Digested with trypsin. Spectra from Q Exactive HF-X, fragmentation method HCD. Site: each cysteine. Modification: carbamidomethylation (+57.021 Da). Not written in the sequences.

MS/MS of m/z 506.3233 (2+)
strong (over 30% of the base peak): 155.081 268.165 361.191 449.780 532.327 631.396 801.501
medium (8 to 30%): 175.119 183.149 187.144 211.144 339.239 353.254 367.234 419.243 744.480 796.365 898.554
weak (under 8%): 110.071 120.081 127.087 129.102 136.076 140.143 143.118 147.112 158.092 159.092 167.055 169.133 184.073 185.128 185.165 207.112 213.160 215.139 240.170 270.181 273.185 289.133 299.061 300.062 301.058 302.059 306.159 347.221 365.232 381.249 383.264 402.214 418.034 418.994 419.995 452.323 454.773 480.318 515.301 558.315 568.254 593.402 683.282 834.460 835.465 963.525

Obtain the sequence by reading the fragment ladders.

For precursor m/z 506.3233 and charge 2+: neutral mass 1010.632 Da.

y ladder, read from the C-terminal end, beginning with water plus a proton (19.018):
y1 175.119: +156.101 = R
y2 306.159: +131.040 = M
y3 419.243: +113.084 = L/I
y4 532.327: +113.084 = L/I
y5 631.396: +99.069 = V
y6 744.480: +113.084 = L/I
y7 801.501: +57.021 = G
y8 898.554: +97.053 = P
From the final y ion to the full peptide (MH+): 113.09 = L/I

Take a proton (1.007) as the start and read the b series from the N-terminus:
b2 211.144: +210.137 = a gap that could be L/I + P
b3 268.165: +57.021 = G
b4 381.249: +113.084 = L/I
b5 480.318: +99.069 = V
b6 593.402: +113.084 = L/I
MH+ minus water minus the last b ion: 400.23 = a stretch of undetermined residues

We match the spectrum to LPGLVIIMR, calculated mass 1010.631 Da. These steps cannot tell L from I.

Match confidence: 0.99
Fragment annotation: int(PG-28) (127.087) | int(PG) (155.081) | y1-17 (158.092) | y1 (175.119) | a2 (183.149) | int(LV-28) (185.165) | b2 (211.144) | int(LV) (213.160) | a3 (240.170) | b3 (268.165) | int(GLV) (270.181) | y2-17 (289.133) | y2 (306.159) | a4 (353.254) | int(PGLV) (367.234) | b4 (381.249) | int(GLVI) (383.264) | y3-17 (402.214) | y3 (419.243) | y8(2+) (449.780) | a5 (452.323) | b5 (480.318) | y4-17 (515.301) | y4 (532.327) | b6 (593.402) | y5 (631.396) | y6 (744.480) | y7 (801.501) | y8 (898.554)